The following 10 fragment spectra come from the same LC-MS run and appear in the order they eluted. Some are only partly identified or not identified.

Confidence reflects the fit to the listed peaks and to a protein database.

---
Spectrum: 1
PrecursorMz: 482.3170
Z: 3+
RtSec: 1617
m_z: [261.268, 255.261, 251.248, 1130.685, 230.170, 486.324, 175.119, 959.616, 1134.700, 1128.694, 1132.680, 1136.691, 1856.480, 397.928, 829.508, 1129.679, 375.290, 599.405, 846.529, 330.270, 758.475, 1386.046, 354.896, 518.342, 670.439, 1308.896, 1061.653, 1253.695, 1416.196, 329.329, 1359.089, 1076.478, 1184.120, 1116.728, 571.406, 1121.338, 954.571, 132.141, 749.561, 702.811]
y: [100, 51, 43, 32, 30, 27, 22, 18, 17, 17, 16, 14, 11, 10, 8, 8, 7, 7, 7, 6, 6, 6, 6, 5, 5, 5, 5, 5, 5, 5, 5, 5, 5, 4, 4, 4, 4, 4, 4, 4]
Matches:
  K(tmt)QLATK(tmt)AAR [70%]
  (tmt)-KQLATK(tmt)AAR [5%]
  another sequence or form [25%]
The fragments leave the site open.
Ion assignments, assuming the first: 175.12 y1 +R | 846.53 y6 | 959.62 y7 +L | 486.32 b2 +K(tmt)Q | 599.41 b3 +L | 670.44 b4 +A | 758.48 y5-NH3 | 829.51 y6-NH3 | 330.27 a1 | 571.41 a3 | 230.17 intact tag

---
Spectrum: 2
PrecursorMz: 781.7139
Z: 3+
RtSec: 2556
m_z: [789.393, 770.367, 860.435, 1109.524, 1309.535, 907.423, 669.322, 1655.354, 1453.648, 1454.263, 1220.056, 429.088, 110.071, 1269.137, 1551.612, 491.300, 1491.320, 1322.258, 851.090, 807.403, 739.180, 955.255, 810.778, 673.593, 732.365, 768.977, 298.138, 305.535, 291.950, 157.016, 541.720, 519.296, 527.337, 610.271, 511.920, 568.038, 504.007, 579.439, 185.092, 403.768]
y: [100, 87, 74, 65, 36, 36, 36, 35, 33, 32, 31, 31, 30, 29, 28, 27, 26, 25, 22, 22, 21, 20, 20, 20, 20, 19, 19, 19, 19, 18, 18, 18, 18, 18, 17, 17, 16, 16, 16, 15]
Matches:
  (tmt)-STTSS(-h2o)GGAATTTTTHTTYETR [20%]
  (tmt)-STTS(-h2o)SGGAATTTTTHTTYETR [20%]
  another sequence or form [60%]
The fragments leave the site open.
Ion assignments, assuming the first: 669.32 y5 | 770.37 y6 +T | 907.42 y7 +H | 1109.52 y9 +TT | 519.30 b3 +(tmt)-STT | 732.37 b6 +SS(-h2o)G | 789.39 b7 +G | 860.44 b8 +A | 491.30 a3 | 110.07 H immonium

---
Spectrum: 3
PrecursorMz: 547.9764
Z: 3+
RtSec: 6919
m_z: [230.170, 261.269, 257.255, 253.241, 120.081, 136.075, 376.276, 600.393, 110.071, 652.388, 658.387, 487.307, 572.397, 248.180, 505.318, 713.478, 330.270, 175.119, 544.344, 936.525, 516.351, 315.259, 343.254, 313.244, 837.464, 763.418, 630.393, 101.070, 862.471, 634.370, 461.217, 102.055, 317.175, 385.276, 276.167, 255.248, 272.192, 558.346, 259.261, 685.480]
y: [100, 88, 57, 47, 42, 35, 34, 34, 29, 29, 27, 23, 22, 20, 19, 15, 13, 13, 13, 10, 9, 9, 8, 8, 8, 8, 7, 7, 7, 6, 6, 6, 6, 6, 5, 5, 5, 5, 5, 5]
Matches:
  K(tmt)WNFGQFEK(tmt) [95%]
Modified residues: a TMT 6/10/11-plex tag on K1 and a TMT 6/10/11-plex tag on K9
Precursor error: -0.4 ppm
Intensity explained: 45%
Ion assignments: 376.28 y1 +K(tmt) | 505.32 y2 +E | 652.39 y3 +F | 837.46 y5 +GQ | 544.34 b2 +K(tmt)W | 658.39 b3 +N | 862.47 b5 +FG | 487.31 y2-H2O | 634.37 y3-H2O | 763.42 y4-NH3 | 330.27 a1 | 516.35 a2 | 630.39 a3 | 101.07 Q immonium | 102.06 E immonium | 120.08 F immonium | 230.17 intact tag

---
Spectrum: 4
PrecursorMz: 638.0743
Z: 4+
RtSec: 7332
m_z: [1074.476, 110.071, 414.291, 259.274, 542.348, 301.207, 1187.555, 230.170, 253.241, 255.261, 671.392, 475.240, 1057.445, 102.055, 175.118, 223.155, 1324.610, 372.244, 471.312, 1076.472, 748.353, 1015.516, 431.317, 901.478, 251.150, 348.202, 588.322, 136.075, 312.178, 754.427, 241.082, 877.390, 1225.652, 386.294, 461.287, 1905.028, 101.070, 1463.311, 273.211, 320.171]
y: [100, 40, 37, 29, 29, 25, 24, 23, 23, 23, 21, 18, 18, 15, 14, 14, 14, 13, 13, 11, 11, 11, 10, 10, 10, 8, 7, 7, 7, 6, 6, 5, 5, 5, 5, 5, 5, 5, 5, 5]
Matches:
  (tmt)-ALQETENPLHIS(-h2o)QEC(cam)LYHR [85%]
  another sequence or form [15%]
Modified residues: a TMT 6/10/11-plex tag on the N-terminus, dehydration on S12 and carbamidomethylation on C15
Precursor error: -0.6 ppm
Intensity explained: 79%
Protein's organism: Mytilus galloprovincialis
Ion assignments: 175.12 y1 +R | 312.18 y2 +H | 475.24 y3 +Y | 588.32 y4 +L | 748.35 y5 +C(cam) | 877.39 y6 +E | 1074.48 y8 +S(-h2o)Q | 1187.56 y9 +I | 1324.61 y10 +H | 301.21 b1 +(tmt)-A | 414.29 b2 +L | 542.35 b3 +Q | 671.39 b4 +E | 901.48 b6 +TE | 1015.52 b7 +N | 1225.65 b9 +PL | 1057.45 y8-NH3 | 754.43 b5-H2O | 273.21 a1 | 386.29 a2 | 223.16 internal-LH-CO | 251.15 internal-LH | 320.17 internal-HIS(-h2o) | 348.20 internal-PLH | 461.29 internal-PLHI | 101.07 Q immonium | 102.06 E immonium | 110.07 H immonium | 136.08 Y immonium | 230.17 intact tag

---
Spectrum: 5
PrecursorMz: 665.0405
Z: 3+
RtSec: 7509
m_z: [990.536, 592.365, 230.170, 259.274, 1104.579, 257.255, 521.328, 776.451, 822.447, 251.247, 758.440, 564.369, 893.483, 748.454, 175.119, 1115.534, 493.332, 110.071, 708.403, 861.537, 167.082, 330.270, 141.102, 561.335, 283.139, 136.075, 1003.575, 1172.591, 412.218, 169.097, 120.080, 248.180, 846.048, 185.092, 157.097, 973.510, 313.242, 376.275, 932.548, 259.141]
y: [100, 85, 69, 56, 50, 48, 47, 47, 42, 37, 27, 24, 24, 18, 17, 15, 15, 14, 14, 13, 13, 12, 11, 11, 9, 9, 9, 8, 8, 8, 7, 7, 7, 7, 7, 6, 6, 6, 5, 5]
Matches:
  K(tmt)YAPSINPANFTALTR [95%]
Modified residues: a TMT 6/10/11-plex tag on K1
Precursor error: +0.1 ppm
Intensity explained: 76%
Protein's organism: Mytilus galloprovincialis
Ion assignments: 175.12 y1 +R | 561.34 y5 | 708.40 y6 +F | 822.45 y7 +N | 893.48 y8 +A | 990.54 y9 +P | 1104.58 y10 +N | 521.33 b2 +K(tmt)Y | 592.37 b3 +A | 776.45 b5 +PS | 1003.58 b7 +IN | 259.14 y2-NH3 | 973.51 y9-NH3 | 758.44 b5-H2O | 330.27 a1 | 493.33 a2 | 564.37 a3 | 748.45 a5 | 141.10 internal-AP-CO | 157.10 internal-PS-CO | 167.08 internal-PS-H2O | 169.10 internal-AP | 185.09 internal-PS | 283.14 internal-NPA | 412.22 internal-PSIN | 120.08 F immonium | 136.08 Y immonium | 230.17 intact tag

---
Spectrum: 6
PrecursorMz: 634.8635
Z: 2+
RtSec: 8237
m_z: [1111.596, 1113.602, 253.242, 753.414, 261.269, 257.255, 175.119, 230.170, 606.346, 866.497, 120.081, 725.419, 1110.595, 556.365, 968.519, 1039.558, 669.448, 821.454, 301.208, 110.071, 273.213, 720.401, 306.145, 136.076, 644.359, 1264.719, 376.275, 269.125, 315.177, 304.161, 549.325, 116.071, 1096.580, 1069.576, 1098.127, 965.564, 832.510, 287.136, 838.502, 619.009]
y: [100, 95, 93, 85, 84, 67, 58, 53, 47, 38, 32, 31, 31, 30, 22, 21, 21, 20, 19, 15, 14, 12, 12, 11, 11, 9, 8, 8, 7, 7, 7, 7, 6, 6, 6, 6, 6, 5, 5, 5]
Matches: not identified

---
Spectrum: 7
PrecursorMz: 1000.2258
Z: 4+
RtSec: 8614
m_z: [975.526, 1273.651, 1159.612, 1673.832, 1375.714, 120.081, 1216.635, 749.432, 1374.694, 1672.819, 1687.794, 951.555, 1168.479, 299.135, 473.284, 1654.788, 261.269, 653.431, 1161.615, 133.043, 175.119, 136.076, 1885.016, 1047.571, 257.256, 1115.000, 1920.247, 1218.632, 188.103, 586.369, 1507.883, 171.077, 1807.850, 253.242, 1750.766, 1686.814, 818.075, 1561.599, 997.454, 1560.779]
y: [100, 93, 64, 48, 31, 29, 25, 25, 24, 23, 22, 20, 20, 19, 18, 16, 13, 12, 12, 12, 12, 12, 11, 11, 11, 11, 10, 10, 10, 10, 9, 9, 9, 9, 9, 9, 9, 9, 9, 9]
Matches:
  (tmt)-RGPIGPSGP(ox)P(ox)GYC(cam)EFC(cam)NFAP(ox)GQTGGP(ox)APEYIQLGR [35%]
  another sequence or form [65%]
Ion assignments: 175.12 y1 +R | 473.28 y4 +QLG | 586.37 y5 +I | 749.43 y6 +Y | 975.53 y8 +PE | 1159.61 y10 +P(ox)A | 1216.64 y11 +G | 1273.65 y12 +G | 1374.69 y13 +T | 1672.82 y16 +P(ox)GQ | 653.43 b4 | 951.56 b8 | 1686.81 b14 | 997.45 b16++ +FC(cam) | 1047.57 b9-NH3 | 171.08 internal-GP(ox) | 299.14 internal-P(ox)GQ | 120.08 F immonium | 133.04 C(cam) immonium | 136.08 Y immonium

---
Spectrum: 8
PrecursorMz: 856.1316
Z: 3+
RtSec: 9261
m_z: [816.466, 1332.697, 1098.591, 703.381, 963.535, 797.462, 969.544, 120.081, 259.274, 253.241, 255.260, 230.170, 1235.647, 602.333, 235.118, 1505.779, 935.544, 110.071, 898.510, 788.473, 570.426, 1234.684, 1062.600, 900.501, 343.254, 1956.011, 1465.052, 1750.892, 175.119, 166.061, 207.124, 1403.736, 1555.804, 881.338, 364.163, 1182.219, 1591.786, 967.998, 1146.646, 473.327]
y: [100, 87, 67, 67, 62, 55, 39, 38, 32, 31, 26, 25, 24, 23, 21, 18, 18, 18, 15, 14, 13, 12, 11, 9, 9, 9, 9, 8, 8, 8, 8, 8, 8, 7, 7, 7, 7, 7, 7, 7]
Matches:
  (tmt)-ISGDTIFVTAPHEATS(-h2o)GIIGVNR [80%]
  another sequence or form [20%]
Ion assignments: 175.12 y1 +R | 797.46 y8 | 898.51 y9 +T | 969.54 y10 +A | 1098.59 y11 +E | 1235.65 y12 +H | 1332.70 y13 +P | 1403.74 y14 +A | 343.25 b1 +(tmt)-I | 602.33 b4 +SGD | 703.38 b5 +T | 816.47 b6 +I | 963.54 b7 +F | 1062.60 b8 +V | 1234.68 b10 +TA | 788.47 a6 | 935.54 a7 | 207.12 internal-PH-CO | 235.12 internal-PH | 364.16 internal-PHE | 110.07 H immonium | 120.08 F immonium | 230.17 intact tag

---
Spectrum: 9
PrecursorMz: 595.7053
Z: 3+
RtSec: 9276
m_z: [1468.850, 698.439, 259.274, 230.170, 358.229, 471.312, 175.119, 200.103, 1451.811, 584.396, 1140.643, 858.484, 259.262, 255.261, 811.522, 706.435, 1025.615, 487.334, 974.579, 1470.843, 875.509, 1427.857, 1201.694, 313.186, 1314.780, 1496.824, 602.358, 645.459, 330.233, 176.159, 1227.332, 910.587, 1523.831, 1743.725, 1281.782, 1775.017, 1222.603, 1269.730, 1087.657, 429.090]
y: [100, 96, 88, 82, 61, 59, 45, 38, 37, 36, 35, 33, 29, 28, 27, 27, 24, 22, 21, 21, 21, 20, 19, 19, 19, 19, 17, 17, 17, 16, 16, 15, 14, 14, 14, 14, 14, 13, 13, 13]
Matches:
  (tmt)-QILEQIE(cam)LK(tmt)R [35%]
  (tmt)-QILE(cam)QIELK(tmt)R [25%]
  another sequence or form [40%]
The fragments leave the site open.
Ion assignments, assuming the first: 175.12 y1 +R | 645.46 y3 +LK(tmt) | 1201.69 y7 | 1314.78 y8 +L | 1427.86 y9 +I | 358.23 b1 +(tmt)-Q | 471.31 b2 +I | 584.40 b3 +L | 1140.64 b7 | 330.23 a1 | 230.17 intact tag

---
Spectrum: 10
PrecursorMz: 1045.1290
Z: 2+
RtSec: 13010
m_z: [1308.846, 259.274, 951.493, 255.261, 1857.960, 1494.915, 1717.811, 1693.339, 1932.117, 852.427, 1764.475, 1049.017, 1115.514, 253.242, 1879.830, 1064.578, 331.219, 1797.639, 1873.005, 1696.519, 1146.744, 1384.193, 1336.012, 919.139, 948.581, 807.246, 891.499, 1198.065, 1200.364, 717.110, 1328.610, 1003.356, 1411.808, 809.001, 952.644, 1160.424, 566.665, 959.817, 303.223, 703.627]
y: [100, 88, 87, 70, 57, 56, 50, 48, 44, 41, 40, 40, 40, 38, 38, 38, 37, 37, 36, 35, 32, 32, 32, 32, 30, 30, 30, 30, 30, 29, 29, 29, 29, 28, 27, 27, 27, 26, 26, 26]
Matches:
  (tmt)-TYTADAVIITVPLTILR [80%]
  another sequence or form [20%]
Ion assignments: 1308.85 y12 | 1494.92 y14 +AD | 331.22 b1 +(tmt)-T | 852.43 b6 | 951.49 b7 +V | 1064.58 b8 +I | 303.22 a1

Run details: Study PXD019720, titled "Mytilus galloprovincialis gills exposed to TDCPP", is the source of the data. Species sampled: Mytilus galloprovincialis. Conditions of this sample: run type: fraction series; material: gills; mixed conditions: control, solvent control (acetone) and TDCPP 10 µg/L at 7 and 28 days; extract: high pH reversed-phase peptide fraction; fraction: fraction 7. The protein sample was treated with trypsin for digestion. MS used: LTQ Orbitrap Elite.